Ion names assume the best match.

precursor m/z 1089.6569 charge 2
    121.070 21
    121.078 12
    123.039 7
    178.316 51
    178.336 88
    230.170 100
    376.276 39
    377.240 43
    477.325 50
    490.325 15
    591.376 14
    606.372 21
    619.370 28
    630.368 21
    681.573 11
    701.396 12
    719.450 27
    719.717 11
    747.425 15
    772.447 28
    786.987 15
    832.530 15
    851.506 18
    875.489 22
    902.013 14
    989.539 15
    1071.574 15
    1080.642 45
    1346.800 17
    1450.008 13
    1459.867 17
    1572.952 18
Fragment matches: 376.276 -> y1 +K[TMT6plex], 477.325 -> y2 +T, 606.372 -> y3 +E, 719.450 -> y4 +L, 832.530 -> y5 +L, 377.240 -> b1 +[TMT6plex]-F, 490.325 -> b2 +L, 619.370 -> b3 +E, 747.425 -> b4 +Q, 875.489 -> b5 +Q, 989.539 -> b6 +N, 1346.800 -> b7 +K[TMT6plex], 1459.867 -> b8 +L, 1572.952 -> b9 +L, 786.987 -> b9(2+), 851.506 -> b10(2+) +E, 902.013 -> b11(2+) +T, 591.376 -> a3, 1080.642 -> precursor-18(2+), 230.170 -> whole tag
Leading candidate: [TMT6plex]-FLEQQNK[TMT6plex]LLETK[TMT6plex] (very strong)
Mods: a TMT 6/10/11-plex tag on the N-terminus, a TMT 6/10/11-plex tag on K7 and a TMT 6/10/11-plex tag on K12; Theoretical neutral mass: 2177.3028 Da; Precursor error: -1.6 ppm; Matched intensity: 65%; Bonds covered: 11 of 11; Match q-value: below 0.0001; Precursor neutral mass: 2177.299 Da

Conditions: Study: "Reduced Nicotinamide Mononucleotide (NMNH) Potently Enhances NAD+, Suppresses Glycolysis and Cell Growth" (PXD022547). The sample is from Homo sapiens. The sample: material: cultured cells. Digestion of the proteins employed trypsin. Acquisition details: instrument Orbitrap Fusion Lumos, fragmentation HCD.